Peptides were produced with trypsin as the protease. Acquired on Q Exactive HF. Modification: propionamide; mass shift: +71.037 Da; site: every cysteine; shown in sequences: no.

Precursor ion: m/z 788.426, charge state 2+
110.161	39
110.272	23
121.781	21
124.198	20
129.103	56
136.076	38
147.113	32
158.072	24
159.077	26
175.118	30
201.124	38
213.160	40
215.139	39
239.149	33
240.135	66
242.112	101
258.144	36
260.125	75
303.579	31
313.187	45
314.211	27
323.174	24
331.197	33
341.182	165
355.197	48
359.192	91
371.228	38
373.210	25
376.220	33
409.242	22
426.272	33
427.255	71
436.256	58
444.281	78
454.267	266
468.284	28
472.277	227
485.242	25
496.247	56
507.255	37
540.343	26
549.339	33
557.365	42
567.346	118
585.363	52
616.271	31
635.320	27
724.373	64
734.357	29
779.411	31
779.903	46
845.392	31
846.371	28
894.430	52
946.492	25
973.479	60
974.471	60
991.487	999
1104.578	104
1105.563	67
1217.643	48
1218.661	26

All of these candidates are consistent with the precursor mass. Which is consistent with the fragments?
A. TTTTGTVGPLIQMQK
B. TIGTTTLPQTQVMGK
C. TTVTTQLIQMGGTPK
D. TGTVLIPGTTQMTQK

(D)
Matched b and y ions stand at 1 for A, 3 for B, 1 for C and 14 for D.

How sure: very strong
Assigned peaks:
* 991.487 = y9
* 454.267 = b5-H2O
* 472.277 = b5
* 341.182 = b4-H2O
* 567.346 = b6-H2O
* 1104.578 = y10
* 242.112 = b3-H2O
* 359.192 = b4
* 444.281 = a5
* 260.125 = b3
* 974.471 = y9-NH3
* 973.479 = y9-H2O
* 496.247 = y9(2+)
* 129.103 = y1-H2O
* 585.363 = b6
* 894.430 = y8
* 1217.643 = y11
* 779.903 = prec-NH3(2+)
* 557.365 = a6
* 213.160 = internal VL
* 201.124 = internal TV
* 371.228 = internal GTVL
* 507.255 = y4
* 258.144 = y2-NH3
* 331.197 = a4
* 376.220 = y3
* 147.113 = y1
* 779.411 = prec-H2O(2+)
* 635.320 = y5
* 159.077 = b2